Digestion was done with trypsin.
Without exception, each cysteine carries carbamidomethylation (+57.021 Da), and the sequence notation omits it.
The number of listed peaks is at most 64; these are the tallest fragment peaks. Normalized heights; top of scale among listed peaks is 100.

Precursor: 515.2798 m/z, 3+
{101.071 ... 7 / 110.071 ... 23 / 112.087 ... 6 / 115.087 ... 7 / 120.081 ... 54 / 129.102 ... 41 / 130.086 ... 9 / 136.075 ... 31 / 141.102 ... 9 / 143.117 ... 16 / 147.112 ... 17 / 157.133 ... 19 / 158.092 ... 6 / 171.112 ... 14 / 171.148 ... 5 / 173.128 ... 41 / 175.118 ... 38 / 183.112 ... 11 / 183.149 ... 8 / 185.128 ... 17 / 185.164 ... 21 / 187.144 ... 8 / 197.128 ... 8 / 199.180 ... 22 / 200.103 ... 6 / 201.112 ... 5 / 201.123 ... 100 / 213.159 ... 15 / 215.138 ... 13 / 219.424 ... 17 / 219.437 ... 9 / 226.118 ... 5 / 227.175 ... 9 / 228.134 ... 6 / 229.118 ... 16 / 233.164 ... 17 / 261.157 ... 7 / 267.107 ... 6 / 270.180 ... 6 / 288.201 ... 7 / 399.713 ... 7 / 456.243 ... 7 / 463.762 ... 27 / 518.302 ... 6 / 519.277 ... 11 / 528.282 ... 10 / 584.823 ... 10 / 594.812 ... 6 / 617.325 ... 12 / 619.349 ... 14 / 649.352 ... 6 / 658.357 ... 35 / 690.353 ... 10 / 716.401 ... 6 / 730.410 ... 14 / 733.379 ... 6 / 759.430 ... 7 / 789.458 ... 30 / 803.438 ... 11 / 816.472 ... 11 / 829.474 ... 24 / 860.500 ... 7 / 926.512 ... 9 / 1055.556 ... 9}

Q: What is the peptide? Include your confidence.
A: DLFIQ(deam)HGLTTNRK - 0.99

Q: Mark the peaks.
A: 201.12: a2, 120.08: immonium F, 129.10: y1-H2O, 658.36: y11(2+), 789.46: y7, 463.76: y8(2+), 110.07: immonium H, 233.16: int. LF-CO, 147.11: y1, 143.12: int. GL-CO, 229.12: b2, 171.11: int. GL, 619.35: y5, 215.14: int. LT, 519.28: y9-H2O(2+), 584.82: y10(2+), 528.28: y9(2+), 690.35: b12-H2O(2+), 926.51: y8, 1055.56: y9, 130.09: y1-NH3, 197.13: int. LT-H2O, 187.14: int. LT-CO, 261.16: int. LF, 649.35: y11-H2O(2+), 518.30: y4, 267.11: int. Q(deam)H, 112.09: immonium R-NH3

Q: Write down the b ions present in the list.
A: b2.

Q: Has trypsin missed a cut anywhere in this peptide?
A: Missed cleavage count: 1; located after R12.

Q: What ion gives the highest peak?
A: m/z 201.123 is due to a2, that is, the first 2 residues (DL), charge 1+, minus CO.